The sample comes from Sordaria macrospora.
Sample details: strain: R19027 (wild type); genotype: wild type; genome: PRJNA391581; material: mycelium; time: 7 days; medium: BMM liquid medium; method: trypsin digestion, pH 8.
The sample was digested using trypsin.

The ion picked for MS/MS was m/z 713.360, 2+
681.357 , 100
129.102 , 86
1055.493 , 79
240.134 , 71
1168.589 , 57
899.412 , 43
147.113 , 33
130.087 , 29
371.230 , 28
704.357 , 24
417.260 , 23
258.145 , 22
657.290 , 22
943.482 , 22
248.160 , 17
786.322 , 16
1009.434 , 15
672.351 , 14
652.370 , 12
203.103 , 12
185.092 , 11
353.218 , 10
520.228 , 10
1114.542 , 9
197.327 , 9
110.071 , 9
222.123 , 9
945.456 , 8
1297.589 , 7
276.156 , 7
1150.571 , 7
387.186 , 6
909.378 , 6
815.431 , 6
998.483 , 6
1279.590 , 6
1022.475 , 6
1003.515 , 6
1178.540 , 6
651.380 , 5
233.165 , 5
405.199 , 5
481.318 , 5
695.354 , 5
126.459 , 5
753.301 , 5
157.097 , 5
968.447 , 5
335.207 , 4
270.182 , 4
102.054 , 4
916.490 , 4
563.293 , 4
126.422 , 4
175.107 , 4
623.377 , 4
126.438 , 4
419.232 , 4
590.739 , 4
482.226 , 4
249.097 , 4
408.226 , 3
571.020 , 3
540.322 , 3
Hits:
1) EKIGVLEHDEEK (0.90)
Modifications: none; Monoisotopic mass: 1424.7147 Da; Explained intensity: 61%; Bond coverage: 10 of 11; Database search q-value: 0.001; Cleavage: one end was not made by the enzyme
Identified fragments: 102.054 (a1+); 110.071 (immonium H); 129.102 (y1-H2O+); 130.087 (y1-NH3+); 147.113 (y1+); 157.097 (int(GV)); 240.134 (b2-H2O+); 258.145 (b2+); 270.182 (int(IGV)); 276.156 (y2+); 353.218 (b3-H2O+); 371.230 (b3+); 387.186 (y3-H2O+); 405.199 (y3+); 520.228 (y4+); 623.377 (b6-NH3+); 657.290 (y5+); 704.357 (prec-H2O++); 786.322 (y6+); 899.412 (y7+); 998.483 (y8+); 1003.515 (b9-H2O+); 1055.493 (y9+); 1150.571 (b10+); 1168.589 (y10+)